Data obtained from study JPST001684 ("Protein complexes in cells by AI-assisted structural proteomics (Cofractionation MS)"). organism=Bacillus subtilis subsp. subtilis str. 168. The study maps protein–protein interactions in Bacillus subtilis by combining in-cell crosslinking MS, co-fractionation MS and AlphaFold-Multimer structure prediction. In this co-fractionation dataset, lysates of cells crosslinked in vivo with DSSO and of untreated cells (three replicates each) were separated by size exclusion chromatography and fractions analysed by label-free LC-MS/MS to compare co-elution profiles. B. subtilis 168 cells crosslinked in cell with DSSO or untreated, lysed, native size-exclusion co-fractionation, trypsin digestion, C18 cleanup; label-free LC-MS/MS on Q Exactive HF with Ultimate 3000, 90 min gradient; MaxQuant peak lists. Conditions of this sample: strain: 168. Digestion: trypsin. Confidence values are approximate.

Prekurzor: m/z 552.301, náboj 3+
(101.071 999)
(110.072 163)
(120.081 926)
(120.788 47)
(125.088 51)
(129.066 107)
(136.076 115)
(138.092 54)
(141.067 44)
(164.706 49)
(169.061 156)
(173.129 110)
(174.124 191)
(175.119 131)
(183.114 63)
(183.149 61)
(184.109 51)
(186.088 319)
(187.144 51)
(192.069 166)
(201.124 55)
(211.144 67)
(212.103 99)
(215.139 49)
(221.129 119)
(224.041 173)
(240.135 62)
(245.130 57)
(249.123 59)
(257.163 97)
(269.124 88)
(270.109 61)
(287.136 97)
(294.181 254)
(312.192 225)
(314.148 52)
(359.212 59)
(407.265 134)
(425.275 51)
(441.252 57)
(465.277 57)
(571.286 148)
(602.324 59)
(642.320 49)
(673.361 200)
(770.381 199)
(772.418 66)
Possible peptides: unassigned
Neutral mass: 1653.881 Da